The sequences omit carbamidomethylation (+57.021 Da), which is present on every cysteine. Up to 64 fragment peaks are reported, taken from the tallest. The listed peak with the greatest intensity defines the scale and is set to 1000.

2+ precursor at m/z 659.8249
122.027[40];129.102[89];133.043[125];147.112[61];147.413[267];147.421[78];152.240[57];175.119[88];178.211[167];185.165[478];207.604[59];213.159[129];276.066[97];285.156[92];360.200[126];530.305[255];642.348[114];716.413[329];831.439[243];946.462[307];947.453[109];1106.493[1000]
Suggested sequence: LVCDDSVGIGQR [0.99]
Explained intensity: 74%; Bond coverage: 7 of 11; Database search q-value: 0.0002
Peak annotations: {"y10": 1106.493, "a2": 185.165, "y7": 716.413, "y9": 946.462, "y5": 530.305, "y8": 831.439, "b2": 213.159, "y3": 360.200, "Imm-C(cam)": 133.043, "internal CD": 276.066, "y1": 175.119}

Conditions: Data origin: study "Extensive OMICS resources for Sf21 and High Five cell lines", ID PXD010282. Species listed for the study: Spodoptera frugiperda and Trichoplusia ni. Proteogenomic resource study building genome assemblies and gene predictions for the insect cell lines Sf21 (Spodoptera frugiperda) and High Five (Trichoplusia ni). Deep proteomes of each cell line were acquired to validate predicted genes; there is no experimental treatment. Experimental condition: strain: High Five; material: cells; extract: tryptic peptides, high pH reversed-phase prefractionated; method: MaxQuant Andromeda peak list, HCD FTMS. Proteins were digested with trypsin. Multiply charged fragments may be listed at their singly charged m/z, since the data were charge-deconvoluted.